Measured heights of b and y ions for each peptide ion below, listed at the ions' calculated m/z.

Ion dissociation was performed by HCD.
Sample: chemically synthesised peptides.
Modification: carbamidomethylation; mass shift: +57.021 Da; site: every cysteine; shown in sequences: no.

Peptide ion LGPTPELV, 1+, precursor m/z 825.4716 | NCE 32
Ion at 118.086, int. 20 y1
Ion at 171.113, int. 90 b2
Ion at 231.170, int. 110 y2
Ion at 268.166, int. 40 b3
Ion at 360.213, int. 30 y3
Ion at 369.213, int. 90 b4
Ion at 457.266, int. 1000 y4
Ion at 466.266, int. 20 b5
Ion at 558.313, int. 40 y5
Ion at 595.309, int. 110 b6
Ion at 655.366, int. 130 y6
Ion at 708.393, int. 130 b7
Ion at 712.388, int. 50 y7

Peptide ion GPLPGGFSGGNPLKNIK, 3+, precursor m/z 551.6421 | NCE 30
Ion at 147.113, int. 70 y1
Ion at 155.081, int. 650 b2
Ion at 260.197, int. 30 y2
Ion at 268.166, int. 120 b3
Ion at 374.240, int. 80 y3
Ion at 413.761, int. 90 y7++
Ion at 442.272, int. 20 y8++
Ion at 514.298, int. 30 y10++
Ion at 587.833, int. 20 y11++
Ion at 644.854, int. 60 y13++
Ion at 693.380, int. 1000 y14++
Ion at 749.922, int. 80 y15++
Ion at 770.383, int. 30 b9
Ion at 826.515, int. 70 y7
Ion at 883.536, int. 50 y8
Ion at 940.557, int. 90 y9
Ion at 1027.589, int. 100 y10
Ion at 1174.658, int. 10 y11
Ion at 1231.679, int. 20 y12
Ion at 1288.701, int. 20 y13

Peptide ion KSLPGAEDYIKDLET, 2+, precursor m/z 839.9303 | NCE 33
Ion at 120.066, int. 83 y1
Ion at 216.134, int. 250 b2
Ion at 249.108, int. 111 y2
Ion at 329.218, int. 1000 b3
Ion at 362.192, int. 42 y3
Ion at 426.271, int. 28 b4
Ion at 441.234, int. 28 y7++
Ion at 477.219, int. 28 y4
Ion at 483.293, int. 28 b5
Ion at 537.777, int. 42 b10++
Ion at 554.330, int. 97 b6
Ion at 601.824, int. 28 b11++
Ion at 605.314, int. 514 y5
Ion at 659.338, int. 930 b12++
Ion at 675.825, int. 278 y12++
Ion at 683.372, int. 111 b7
Ion at 715.880, int. 278 b13++
Ion at 732.367, int. 69 y13++
Ion at 780.401, int. 250 b14++
Ion at 798.399, int. 236 b8
Ion at 881.461, int. 97 y7
Ion at 961.463, int. 278 b9
Ion at 996.488, int. 56 y8
Ion at 1074.547, int. 486 b10
Ion at 1125.531, int. 28 y9
Ion at 1196.568, int. 28 y10
Ion at 1202.642, int. 56 b11
Ion at 1253.590, int. 56 y11
Ion at 1317.668, int. 56 b12
Ion at 1350.642, int. 292 y12

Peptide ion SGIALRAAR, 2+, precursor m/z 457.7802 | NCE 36
Ion at 145.061, int. 205 b2
Ion at 175.119, int. 1000 y1
Ion at 237.151, int. 51 y4++
Ion at 246.156, int. 103 y2
Ion at 258.145, int. 718 b3
Ion at 293.693, int. 77 y5++
Ion at 317.193, int. 410 y3
Ion at 329.182, int. 256 b4
Ion at 329.211, int. 103 y6++
Ion at 385.753, int. 128 y7++
Ion at 414.264, int. 205 y8++
Ion at 442.266, int. 51 b5
Ion at 473.294, int. 51 y4
Ion at 586.378, int. 77 y5
Ion at 598.367, int. 333 b6
Ion at 657.415, int. 154 y6
Ion at 669.404, int. 154 b7
Ion at 740.441, int. 231 b8

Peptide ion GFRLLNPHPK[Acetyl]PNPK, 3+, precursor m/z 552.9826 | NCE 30
Ion at 147.113, int. 100 y1
Ion at 205.097, int. 20 b2
Ion at 244.166, int. 380 y2
Ion at 351.208, int. 50 b6++
Ion at 358.208, int. 10 y3
Ion at 361.198, int. 30 b3
Ion at 361.713, int. 420 y6++
Ion at 399.735, int. 130 b7++
Ion at 430.243, int. 20 y7++
Ion at 455.261, int. 440 y4
Ion at 468.264, int. 260 b8++
Ion at 478.769, int. 110 y8++
Ion at 535.791, int. 20 y9++
Ion at 587.366, int. 100 b5
Ion at 601.843, int. 430 b10++
Ion at 625.367, int. 50 y5
Ion at 648.875, int. 60 y11++
Ion at 650.370, int. 20 b11++
Ion at 701.409, int. 750 b6
Ion at 707.391, int. 820 b12++
Ion at 722.420, int. 1000 y6
Ion at 798.462, int. 50 b7
Ion at 859.478, int. 40 y7
Ion at 935.521, int. 380 b8